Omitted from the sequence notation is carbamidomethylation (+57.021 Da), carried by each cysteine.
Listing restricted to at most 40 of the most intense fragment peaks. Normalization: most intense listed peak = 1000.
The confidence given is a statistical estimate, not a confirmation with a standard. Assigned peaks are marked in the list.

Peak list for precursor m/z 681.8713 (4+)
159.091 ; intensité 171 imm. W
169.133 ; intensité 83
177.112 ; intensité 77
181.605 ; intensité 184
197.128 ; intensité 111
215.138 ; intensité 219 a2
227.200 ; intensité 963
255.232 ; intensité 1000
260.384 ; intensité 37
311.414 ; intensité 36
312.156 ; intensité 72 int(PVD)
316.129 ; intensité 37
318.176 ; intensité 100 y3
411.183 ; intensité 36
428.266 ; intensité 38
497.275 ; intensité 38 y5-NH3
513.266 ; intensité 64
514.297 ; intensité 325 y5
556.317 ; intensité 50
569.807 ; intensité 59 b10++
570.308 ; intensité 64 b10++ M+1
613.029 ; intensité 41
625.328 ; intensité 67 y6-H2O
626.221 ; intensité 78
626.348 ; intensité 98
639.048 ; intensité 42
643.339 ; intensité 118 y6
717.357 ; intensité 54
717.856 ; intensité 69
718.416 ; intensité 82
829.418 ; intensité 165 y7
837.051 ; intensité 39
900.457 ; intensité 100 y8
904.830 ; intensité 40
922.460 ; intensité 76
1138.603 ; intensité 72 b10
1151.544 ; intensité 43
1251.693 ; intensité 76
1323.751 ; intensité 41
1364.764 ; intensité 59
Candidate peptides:
1. EIPVDSVEIRELILAFAWEPVGNK (confidence 90%)
Formula: C126H198N30O37
Theoretical neutral mass: 2723.4534 Da
Share of listed intensity explained: 31%
Backbone bonds with an ion: 6 of 23
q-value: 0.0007
Protein: Eukaryotic translation initiation factor 3 subunit B (eIF3b, Q0E940)

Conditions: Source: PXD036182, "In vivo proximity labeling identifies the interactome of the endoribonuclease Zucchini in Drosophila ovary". Sampled organism(s): Drosophila melanogaster. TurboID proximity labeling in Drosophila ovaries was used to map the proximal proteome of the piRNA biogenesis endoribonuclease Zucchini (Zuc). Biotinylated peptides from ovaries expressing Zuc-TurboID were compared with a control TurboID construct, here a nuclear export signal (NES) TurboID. Conditions of this sample: material: ovary; extract: streptavidin-enriched biotinylated peptides. The sample was digested using trypsin. Precursors were fragmented using HCD; instrument: Orbitrap Eclipse.